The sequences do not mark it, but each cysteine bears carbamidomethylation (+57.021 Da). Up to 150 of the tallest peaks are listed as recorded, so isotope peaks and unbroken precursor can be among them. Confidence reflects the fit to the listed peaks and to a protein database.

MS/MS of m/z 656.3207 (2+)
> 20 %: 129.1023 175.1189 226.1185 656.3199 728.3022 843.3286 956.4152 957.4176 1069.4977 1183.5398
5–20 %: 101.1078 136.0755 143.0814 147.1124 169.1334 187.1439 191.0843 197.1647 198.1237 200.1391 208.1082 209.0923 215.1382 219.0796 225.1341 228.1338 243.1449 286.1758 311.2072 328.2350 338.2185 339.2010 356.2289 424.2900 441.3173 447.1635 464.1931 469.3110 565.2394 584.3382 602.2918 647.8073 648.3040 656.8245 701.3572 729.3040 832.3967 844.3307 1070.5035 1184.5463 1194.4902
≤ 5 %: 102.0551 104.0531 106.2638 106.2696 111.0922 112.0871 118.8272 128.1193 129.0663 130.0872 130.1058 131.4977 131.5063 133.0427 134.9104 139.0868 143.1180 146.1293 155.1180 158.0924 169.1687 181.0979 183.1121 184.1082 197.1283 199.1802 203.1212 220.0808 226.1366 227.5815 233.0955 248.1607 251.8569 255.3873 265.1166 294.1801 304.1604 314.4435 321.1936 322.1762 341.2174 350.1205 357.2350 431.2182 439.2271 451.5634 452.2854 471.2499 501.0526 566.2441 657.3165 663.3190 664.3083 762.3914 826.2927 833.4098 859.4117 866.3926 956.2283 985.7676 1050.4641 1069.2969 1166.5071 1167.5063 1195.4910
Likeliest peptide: KNILDYTCER (confident, 99%)
Mods: only the fixed ones; Elemental formula: C55H90N16O19S; Calculated monoisotopic mass: 1310.6289 Da; Mass error: -1.6 ppm; Explained intensity: 61%; Neutral mass: 1310.627 Da; Residues the ladder does not order: none
Peak assignments: 175.1189 is y1, 304.1604 is y2, 464.1931 is y3, 565.2394 is y4, 728.3022 is y5, 843.3286 is y6, 956.4152 is y7, 1069.4977 is y8, 1183.5398 is y9, 243.1449 is b2, 356.2289 is b3, 469.3110 is b4, 584.3382 is b5, 158.0924 is y1-NH3, 447.1635 is y3-NH3, 1166.5071 is y9-NH3, 225.1341 is b2-H2O, 226.1185 is b2-NH3, 338.2185 is b3-H2O, 339.2010 is b3-NH3, 452.2854 is b4-NH3, 101.1078 is a1, 328.2350 is a3, 441.3173 is a4, 647.8073 is prec-NH3²⁺, 656.3199 is prec²⁺, 200.1391 is int NI-CO, 228.1338 is int NI, 265.1166 is int YT, 341.2174 is int NIL, 102.0551 is immonium E, 112.0871 is immonium R-NH3, 133.0427 is immonium C(cam), 136.0755 is immonium Y, 226.1366 is b2-H2O 13C, 357.2350 is b3 13C, 566.2441 is y4 13C, 648.3040 is prec-NH3²⁺ 13C, 656.8245 is prec²⁺ 13C, 729.3040 is y5 13C, 844.3307 is y6 13C, 957.4176 is y7 13C, 1070.5035 is y8 13C, 1167.5063 is y9-NH3 13C, 1184.5463 is y9 13C

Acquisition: Sample organism: Salmo salar. Proteins were cut into peptides with trypsin. The spectra come from Q Exactive, and fragmentation was by HCD.